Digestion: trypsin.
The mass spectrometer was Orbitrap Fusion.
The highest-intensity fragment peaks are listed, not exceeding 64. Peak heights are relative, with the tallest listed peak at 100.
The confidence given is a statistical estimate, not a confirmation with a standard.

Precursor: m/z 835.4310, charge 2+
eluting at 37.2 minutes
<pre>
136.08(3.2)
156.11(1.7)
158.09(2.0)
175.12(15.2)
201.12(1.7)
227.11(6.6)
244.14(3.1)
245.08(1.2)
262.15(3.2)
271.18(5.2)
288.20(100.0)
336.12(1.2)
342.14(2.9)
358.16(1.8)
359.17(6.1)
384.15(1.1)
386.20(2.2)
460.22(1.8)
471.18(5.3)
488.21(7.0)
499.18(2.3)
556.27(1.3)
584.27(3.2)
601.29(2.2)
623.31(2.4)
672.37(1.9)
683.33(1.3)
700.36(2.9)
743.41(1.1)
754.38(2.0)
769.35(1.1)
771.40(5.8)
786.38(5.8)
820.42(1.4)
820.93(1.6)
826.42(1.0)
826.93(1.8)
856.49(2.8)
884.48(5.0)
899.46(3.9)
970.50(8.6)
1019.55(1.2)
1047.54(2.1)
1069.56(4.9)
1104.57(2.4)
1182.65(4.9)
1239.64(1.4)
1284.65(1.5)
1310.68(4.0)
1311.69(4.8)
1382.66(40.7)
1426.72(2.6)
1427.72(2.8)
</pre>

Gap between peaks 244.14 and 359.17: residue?
It works out to 115.03, which fits aspartate (D) (residue mass 115.03).

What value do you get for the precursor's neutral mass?
1668.847 Da, calculated as (m/z − 1.00728) × 2.

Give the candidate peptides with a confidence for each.
SRDELVAIYGYDIR
Chance of being right: 0.99

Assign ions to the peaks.
288.20 -> y2, 1382.66 -> b12, 175.12 -> y1, 970.50 -> y8, 488.21 -> b4, 227.11 -> b2-NH3, 359.17 -> b3, 786.38 -> y6, 771.40 -> b7, 471.18 -> b4-NH3, 271.18 -> y2-NH3, 884.48 -> b8, 1069.56 -> y9, 1182.65 -> y10, 1311.69 -> y11, 899.46 -> y7, 584.27 -> b5-NH3, 136.08 -> immonium Y, 244.14 -> b2, 342.14 -> b3-NH3, 700.36 -> b6, 856.49 -> a8, 1427.72 -> y12 isotope, 1426.72 -> y12, 1104.57 -> b10, 623.31 -> y5, 499.18 -> internal-YGYD, 386.20 -> b7²⁺, 601.29 -> b5, 1047.54 -> b9, 754.38 -> b7-NH3, 158.09 -> y1-NH3, 672.37 -> a6, 826.93 -> prec-H2O²⁺ isotope, 358.16 -> internal-DEL, 460.22 -> a4, 683.33 -> b6-NH3, 245.08 -> internal-DE, 1019.55 -> a9, 336.12 -> internal-GYD, 384.15 -> internal-YGY, 743.41 -> a7, 769.35 -> y6-NH3, 826.42 -> prec-H2O²⁺